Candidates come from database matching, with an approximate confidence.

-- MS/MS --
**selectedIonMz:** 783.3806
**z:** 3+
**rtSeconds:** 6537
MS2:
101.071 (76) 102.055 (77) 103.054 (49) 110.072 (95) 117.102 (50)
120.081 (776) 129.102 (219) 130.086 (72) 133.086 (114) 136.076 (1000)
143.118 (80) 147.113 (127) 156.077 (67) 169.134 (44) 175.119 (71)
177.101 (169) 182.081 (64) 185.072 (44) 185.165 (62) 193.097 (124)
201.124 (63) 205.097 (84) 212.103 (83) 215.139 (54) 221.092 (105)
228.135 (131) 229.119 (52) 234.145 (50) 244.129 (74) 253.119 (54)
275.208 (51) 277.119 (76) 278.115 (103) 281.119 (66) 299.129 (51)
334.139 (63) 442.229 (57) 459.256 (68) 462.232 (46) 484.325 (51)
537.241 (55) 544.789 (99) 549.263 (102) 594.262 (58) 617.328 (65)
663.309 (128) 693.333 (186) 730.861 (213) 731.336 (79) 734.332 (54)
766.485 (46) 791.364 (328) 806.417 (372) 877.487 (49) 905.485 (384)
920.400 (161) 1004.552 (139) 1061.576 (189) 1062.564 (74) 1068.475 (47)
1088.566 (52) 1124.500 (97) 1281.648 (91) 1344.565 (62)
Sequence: NLDH[Carbamidomethyl]GVLVVGYGFEGANSNNSK
Assignment confidence: moderate, 65%
Competing matches: NLD[Carbamidomethyl]HGVLVVGYGFEGANSNNSK [very weak, 5%]
The peaks do not settle the modification site.
Neutral mass: 2347.120 Da
Ion assignments (best match): 147.11 (y1), 234.15 (y2), 462.23 (y4), 549.26 (y5), 663.31 (y6), 791.36 (y8), 920.40 (y9), 1124.50 (y11), 228.14 (b2), 537.24 (b4), 594.26 (b5), 693.33 (b6), 806.42 (b7), 905.49 (b8), 1004.55 (b9), 1061.58 (b10), 1281.65 (b12), 129.10 (y1-H2O), 130.09 (y1-NH3), 877.49 (a8), 177.10 (int(GF-CO)), 193.10 (int(GY-CO)), 201.12 (int(LD-CO)), 205.10 (int(GF)), 221.09 (int(GY)), 229.12 (int(LD)), 277.12 (int(FE)), 278.12 (int(GYG)), 334.14 (int(GFE)), 102.06 (imm(E)), 110.07 (imm(H)), 120.08 (imm(F)), 136.08 (imm(Y))

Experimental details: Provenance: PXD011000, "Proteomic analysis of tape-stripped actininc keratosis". Derived from Homo sapiens. Proteolysis: trypsin. MS2 spectra: HCD, acquired on Q Exactive.